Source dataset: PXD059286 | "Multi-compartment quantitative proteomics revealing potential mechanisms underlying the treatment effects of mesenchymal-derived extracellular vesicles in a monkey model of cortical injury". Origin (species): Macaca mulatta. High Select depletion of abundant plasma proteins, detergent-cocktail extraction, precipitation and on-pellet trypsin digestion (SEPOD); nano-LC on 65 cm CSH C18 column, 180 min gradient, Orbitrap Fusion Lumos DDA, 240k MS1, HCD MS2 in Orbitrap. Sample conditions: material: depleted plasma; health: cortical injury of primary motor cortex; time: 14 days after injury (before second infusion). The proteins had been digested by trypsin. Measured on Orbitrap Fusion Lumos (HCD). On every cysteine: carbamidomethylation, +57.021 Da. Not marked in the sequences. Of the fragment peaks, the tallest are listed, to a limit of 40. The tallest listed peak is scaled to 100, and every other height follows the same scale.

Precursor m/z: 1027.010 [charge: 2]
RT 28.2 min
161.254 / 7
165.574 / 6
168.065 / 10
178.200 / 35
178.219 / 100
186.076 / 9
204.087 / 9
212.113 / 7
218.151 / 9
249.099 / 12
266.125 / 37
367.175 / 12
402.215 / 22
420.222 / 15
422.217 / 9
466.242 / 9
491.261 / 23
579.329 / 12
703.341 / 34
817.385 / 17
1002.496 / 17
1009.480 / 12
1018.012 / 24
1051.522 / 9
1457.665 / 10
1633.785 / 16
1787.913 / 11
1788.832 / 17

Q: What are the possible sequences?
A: HQTVLQNTEGKNPDAW[+15.9949]AK
Confidence: high

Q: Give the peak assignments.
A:
218.151  y2
249.099  b2-NH3
266.125  b2
367.175  b3
402.215  y3-H2O
420.222  y3
466.242  b4
491.261  y4
579.329  b5
703.341  y6
817.385  y7
1002.496  y9
1018.012  parent-H2O²⁺
1051.522  b9
1457.665  y13-NH3
1633.785  b15
1787.913  y16

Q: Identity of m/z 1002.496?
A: The ion at m/z 1002.496 is y9, corresponding to the last 9 residues (GKNPDAWAK), charge 1+.

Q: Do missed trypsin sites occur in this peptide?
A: No cut occurred after K11, so the count is 1.